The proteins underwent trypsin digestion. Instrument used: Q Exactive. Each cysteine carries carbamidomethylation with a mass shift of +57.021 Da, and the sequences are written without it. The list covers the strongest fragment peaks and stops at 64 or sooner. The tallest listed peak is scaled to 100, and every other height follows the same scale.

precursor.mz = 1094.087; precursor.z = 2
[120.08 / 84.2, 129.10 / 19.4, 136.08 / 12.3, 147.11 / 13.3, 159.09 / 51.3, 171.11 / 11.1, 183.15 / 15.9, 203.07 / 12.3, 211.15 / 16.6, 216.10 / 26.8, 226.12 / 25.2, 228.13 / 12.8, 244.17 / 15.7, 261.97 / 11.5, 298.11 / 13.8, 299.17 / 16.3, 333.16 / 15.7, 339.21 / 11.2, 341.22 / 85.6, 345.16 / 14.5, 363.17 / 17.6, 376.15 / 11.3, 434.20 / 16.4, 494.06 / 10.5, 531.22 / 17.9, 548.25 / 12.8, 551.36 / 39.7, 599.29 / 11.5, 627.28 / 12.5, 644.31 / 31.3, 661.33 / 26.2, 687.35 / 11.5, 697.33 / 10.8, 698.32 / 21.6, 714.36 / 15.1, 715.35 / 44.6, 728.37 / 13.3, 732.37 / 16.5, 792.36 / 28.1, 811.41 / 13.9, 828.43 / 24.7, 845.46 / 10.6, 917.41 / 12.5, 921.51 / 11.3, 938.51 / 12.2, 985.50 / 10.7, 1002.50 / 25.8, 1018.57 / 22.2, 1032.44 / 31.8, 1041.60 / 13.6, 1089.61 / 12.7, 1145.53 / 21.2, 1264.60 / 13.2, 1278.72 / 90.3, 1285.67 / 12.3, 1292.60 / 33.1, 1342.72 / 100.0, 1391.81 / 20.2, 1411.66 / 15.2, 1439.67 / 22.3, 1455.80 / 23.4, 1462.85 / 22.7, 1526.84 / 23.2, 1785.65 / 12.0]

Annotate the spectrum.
{"147.11": "y1 +K", "244.17": "y2 +P", "341.22": "y3 +P", "551.36": "y5 +PL", "985.50": "y9", "1342.72": "y12 +PLF", "1455.80": "y13 +L", "1526.84": "y14 +A", "216.10": "b2 +NT", "363.17": "b3 +F", "434.20": "b4 +A", "548.25": "b5 +N", "661.33": "b6 +L", "732.37": "b7 +A", "845.46": "b8 +L", "129.10": "y1-18", "921.51": "y9-64", "1278.72": "y12-64", "1462.85": "y14-64", "345.16": "b3-18", "531.22": "b5-17", "644.31": "b6-17", "714.36": "b7-18", "715.35": "b7-17", "828.43": "b8-17", "183.15": "internal LP-28", "211.15": "internal LP", "228.13": "internal NL", "299.17": "internal ANL", "333.16": "internal FAN", "120.08": "imm(F)"}

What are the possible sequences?
NTFANLALPLFSM(ox)AEPLPPK
Conf.: near certain, 99%

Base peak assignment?
You are looking at y12 at m/z 1342.72, which corresponds to the last 12 residues (PLFSMAEPLPPK), charge 1+.